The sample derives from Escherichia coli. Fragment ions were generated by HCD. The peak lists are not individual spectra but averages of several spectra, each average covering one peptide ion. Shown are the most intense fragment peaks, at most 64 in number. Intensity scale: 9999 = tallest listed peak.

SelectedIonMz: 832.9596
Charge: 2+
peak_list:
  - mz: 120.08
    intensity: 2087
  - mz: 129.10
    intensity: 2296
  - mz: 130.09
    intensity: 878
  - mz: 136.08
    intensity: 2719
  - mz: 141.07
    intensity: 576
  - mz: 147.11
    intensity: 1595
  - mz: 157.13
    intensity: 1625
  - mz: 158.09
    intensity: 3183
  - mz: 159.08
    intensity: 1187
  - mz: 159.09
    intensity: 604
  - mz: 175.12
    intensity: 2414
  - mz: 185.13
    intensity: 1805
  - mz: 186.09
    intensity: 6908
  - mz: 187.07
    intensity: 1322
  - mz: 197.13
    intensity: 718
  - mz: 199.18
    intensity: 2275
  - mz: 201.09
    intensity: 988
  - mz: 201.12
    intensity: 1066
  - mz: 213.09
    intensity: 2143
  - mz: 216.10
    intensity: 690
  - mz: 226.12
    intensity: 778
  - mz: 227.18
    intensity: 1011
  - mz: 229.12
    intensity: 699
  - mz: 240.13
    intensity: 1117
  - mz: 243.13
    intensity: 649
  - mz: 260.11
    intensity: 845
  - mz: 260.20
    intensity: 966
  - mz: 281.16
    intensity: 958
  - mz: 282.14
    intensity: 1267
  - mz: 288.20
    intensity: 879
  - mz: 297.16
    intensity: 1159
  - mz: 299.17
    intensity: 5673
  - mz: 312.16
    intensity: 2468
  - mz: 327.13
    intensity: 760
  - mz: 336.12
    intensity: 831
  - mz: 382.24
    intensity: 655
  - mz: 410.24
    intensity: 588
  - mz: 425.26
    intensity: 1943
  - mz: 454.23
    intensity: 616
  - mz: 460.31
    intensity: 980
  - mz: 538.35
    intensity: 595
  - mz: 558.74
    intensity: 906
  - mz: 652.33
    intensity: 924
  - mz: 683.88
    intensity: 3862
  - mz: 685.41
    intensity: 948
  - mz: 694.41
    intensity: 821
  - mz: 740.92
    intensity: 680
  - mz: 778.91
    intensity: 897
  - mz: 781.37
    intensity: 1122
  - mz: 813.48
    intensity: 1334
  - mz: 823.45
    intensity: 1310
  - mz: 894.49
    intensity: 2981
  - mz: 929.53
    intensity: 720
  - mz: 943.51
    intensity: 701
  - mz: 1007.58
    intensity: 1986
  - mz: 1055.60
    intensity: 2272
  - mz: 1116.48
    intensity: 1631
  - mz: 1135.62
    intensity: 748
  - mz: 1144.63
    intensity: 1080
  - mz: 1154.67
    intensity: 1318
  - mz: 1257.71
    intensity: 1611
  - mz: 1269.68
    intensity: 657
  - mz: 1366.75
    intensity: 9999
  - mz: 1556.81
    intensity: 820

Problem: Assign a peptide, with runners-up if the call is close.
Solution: NALPDVLEQFIHLR 99%

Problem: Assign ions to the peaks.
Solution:
120.08  immonium F
157.13  internal AL-CO
158.09  a2
175.12  y1
185.13  internal AL
186.09  b2
213.09  internal PD
243.13  internal LE
281.16  b3-H2O
282.14  b3-NH3
288.20  y2
299.17  b3
312.16  internal PDV
425.26  y3
538.35  y4
683.88  y11 2+
685.41  y5
813.48  y6
1055.60  y8
1154.67  y9
1366.75  y11

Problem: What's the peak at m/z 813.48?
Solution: Peak at m/z 813.48, assigned y6: the last 6 residues (QFIHLR), charge 1+.

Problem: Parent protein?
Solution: ATP synthase subunit delta (atpH, P0ABA4), residues 87 to 100.

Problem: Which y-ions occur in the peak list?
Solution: y1, y2, y3, y4, y5, y6, y8, y9 and y11.